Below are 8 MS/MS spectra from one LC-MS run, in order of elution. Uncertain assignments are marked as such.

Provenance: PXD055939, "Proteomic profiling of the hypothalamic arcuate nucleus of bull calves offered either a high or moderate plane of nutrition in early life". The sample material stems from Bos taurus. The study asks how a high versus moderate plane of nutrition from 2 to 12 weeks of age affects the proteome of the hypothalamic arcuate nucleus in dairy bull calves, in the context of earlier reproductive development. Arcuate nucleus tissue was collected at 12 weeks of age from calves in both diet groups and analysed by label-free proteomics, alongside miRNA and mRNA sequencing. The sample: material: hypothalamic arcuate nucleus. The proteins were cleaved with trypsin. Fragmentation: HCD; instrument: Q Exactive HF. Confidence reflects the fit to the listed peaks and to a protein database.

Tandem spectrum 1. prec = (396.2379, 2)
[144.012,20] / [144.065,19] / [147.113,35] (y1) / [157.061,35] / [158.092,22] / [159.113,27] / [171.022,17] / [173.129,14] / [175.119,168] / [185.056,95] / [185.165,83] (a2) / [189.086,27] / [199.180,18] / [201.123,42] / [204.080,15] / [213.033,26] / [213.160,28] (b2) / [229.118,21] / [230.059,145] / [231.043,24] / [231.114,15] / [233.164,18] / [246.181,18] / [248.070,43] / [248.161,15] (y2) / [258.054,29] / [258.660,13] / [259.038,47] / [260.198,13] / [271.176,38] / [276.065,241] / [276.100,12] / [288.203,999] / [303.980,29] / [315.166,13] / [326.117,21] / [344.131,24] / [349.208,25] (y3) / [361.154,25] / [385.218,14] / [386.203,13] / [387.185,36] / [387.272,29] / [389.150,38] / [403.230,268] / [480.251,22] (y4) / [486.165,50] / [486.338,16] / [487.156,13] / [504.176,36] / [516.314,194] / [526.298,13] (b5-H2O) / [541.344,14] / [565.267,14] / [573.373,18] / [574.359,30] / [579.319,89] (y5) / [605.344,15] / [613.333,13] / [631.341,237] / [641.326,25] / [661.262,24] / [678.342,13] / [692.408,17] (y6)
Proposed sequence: VIVMTTK (0.90)
Mass error: -1.3 ppm
Protein: Tyrosine-protein phosphatase non-receptor type (PTPN11, A0AAA9ST00)
Residues: 357-363
Order not shown by the fragments: none

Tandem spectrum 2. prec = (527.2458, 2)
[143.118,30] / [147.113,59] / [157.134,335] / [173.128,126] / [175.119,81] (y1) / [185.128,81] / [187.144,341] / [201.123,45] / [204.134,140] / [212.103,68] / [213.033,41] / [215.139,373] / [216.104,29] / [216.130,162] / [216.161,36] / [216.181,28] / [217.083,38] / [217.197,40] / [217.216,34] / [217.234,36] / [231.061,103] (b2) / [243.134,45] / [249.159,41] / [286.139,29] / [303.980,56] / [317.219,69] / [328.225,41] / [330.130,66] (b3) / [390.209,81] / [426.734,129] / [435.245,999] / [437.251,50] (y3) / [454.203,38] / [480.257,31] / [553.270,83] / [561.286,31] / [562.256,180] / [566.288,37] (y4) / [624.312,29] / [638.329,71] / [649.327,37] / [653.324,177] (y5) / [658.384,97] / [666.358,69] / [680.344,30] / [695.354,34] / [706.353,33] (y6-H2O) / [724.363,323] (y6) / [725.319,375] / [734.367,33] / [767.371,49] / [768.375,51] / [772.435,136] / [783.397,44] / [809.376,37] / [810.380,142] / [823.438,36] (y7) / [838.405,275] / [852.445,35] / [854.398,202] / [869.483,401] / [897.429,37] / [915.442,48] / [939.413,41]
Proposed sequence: DDVASEVYR (0.90)
Mass error: -0.4 ppm
Protein: GPI-anchor transamidase component PIGS (PIGS, Q3SZL5)
Residues: 459-467
Order not shown by the fragments: V7-Y8

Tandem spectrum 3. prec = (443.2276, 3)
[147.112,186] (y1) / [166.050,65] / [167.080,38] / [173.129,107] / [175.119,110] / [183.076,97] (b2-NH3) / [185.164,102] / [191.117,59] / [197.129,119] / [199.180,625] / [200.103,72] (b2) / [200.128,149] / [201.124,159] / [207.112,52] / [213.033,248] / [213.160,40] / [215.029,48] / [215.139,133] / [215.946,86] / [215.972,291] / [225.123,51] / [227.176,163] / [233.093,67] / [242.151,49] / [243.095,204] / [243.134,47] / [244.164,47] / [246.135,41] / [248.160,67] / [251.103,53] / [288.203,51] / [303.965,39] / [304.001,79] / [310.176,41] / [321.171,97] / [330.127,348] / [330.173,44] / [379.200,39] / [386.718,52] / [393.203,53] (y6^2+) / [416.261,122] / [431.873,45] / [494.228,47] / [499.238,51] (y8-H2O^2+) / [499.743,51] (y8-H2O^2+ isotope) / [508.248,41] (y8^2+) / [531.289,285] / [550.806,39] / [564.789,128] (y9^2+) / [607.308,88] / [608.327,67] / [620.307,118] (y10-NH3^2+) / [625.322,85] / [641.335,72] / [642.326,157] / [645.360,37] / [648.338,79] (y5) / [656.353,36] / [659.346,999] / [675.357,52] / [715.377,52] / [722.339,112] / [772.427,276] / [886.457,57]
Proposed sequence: AQLETHMEQLK (0.90)
Mass error: +0.6 ppm
Protein: Golgin A2 (GOLGA2, A0A3Q1LTM9)
Residues: 406-416
Order not shown by the fragments: A1-Q2, E4-T5, M7-L10
Likely also present: YDIDMTK, charge 2, m/z 443.20; its peaks: 248.160: y2 | 379.200: y3 | 494.228: y4 | 607.308: y5 | 722.339: y6

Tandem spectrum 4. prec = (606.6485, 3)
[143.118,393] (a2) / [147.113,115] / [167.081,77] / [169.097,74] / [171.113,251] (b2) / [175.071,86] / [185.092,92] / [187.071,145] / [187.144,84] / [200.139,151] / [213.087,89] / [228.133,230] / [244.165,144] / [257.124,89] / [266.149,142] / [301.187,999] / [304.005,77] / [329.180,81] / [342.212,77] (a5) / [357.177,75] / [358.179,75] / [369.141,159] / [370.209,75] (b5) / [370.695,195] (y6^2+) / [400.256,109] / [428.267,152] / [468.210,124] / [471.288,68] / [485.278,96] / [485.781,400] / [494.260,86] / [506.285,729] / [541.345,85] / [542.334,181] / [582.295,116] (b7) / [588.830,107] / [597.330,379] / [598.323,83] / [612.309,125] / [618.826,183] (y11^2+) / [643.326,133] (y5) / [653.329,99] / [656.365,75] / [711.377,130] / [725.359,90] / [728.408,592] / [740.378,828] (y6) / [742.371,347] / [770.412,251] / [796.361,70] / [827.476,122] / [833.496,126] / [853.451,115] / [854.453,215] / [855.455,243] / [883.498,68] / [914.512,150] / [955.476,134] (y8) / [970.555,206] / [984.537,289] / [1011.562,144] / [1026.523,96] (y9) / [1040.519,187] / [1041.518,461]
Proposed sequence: LGAGAPDPLASQPPSFHR (0.90)
Mass error: +0.9 ppm
Protein: Syntrophin beta 1 (SNTB1, F1MDV3)
Residues: 204-221
Order not shown by the fragments: L1-G2, A3-A5, P6-D7, P8-L9, S11-Q12, P14-R18
Likely also present: DSPSVWAAVPGK, charge 2, m/z 607.31; its peaks: 147.113: y1 | 301.187: y3 | 400.256: y4 | 728.408: y7 | 827.476: y8 | 914.512: y9 | 1011.562: y10

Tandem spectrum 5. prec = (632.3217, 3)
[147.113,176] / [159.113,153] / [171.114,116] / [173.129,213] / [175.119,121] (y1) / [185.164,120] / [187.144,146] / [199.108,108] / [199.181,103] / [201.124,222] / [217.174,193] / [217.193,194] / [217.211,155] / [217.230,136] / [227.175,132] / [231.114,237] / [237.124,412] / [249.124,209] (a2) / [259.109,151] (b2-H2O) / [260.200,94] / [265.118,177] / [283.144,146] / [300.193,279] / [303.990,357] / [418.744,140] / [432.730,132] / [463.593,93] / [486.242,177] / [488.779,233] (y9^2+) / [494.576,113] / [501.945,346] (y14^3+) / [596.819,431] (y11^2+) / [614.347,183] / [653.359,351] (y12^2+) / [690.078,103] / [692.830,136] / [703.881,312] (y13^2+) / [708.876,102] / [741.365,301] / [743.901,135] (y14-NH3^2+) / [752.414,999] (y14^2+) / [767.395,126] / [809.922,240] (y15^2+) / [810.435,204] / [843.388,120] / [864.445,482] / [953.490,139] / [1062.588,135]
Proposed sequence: EFDPTITDASLSLSSRR (0.90)
Mass error: +0.0 ppm
Order not shown by the fragments: E1-F2, T7-D8, A9-R16

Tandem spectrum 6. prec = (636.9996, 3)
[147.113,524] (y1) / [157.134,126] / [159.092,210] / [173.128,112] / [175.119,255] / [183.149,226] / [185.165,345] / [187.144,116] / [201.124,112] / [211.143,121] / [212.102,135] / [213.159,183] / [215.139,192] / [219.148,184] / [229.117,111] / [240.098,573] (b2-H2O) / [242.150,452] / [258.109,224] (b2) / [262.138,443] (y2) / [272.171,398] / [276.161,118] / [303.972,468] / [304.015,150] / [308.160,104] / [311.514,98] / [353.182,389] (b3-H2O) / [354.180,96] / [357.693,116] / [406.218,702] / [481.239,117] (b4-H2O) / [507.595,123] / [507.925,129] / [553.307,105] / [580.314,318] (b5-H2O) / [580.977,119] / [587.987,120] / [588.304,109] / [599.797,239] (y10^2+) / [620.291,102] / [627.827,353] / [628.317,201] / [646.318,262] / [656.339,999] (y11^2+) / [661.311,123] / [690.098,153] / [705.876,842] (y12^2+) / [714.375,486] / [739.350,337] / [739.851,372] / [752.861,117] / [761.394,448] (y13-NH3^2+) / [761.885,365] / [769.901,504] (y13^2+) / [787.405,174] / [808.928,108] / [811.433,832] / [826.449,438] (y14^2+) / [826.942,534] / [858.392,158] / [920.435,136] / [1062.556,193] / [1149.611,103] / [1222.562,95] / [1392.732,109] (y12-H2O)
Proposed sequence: EQLQVLNDRFAGYIDK (0.90)
Mass error: +1.5 ppm
Protein: Neurofilament heavy polypeptide (NEFH, A0AAA9TL86)
Residues: 94-109
Order not shown by the fragments: E1-Q2, N7-I14

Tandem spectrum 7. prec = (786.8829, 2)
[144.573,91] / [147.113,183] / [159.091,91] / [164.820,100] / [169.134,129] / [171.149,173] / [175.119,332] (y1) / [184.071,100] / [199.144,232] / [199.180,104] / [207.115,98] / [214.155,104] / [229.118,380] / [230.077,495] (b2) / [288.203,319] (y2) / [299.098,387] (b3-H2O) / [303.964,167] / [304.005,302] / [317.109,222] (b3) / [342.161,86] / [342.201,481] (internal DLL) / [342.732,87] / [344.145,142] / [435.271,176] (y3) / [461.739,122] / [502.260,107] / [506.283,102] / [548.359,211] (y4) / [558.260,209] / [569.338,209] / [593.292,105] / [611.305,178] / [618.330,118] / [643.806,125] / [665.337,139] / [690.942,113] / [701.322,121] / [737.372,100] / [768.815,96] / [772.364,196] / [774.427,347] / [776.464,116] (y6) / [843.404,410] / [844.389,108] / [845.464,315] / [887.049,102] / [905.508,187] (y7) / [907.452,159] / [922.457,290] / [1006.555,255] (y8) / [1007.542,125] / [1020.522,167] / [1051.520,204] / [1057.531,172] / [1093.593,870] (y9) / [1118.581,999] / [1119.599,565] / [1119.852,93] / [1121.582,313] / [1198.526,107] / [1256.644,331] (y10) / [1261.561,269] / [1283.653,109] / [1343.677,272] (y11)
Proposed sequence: NDSYSTEDLLFIR (0.99)
Mass error: +2.9 ppm
Protein: Family with sequence similarity 151 member B (FAM151B, A0A3Q1N8K4)
Residues: 247-259
Order not shown by the fragments: N1-D2, D8-L9

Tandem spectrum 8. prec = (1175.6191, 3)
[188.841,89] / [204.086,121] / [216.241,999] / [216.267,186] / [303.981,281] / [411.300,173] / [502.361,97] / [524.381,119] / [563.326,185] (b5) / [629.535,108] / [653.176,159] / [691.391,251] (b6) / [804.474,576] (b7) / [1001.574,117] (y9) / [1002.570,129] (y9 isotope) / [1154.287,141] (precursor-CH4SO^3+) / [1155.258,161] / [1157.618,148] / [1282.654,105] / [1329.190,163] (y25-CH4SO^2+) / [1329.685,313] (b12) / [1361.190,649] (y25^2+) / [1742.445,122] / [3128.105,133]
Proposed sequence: LIQHAQIPPEDSEIITNM[Oxidation]AHLGVPIVTDSTLR (0.60)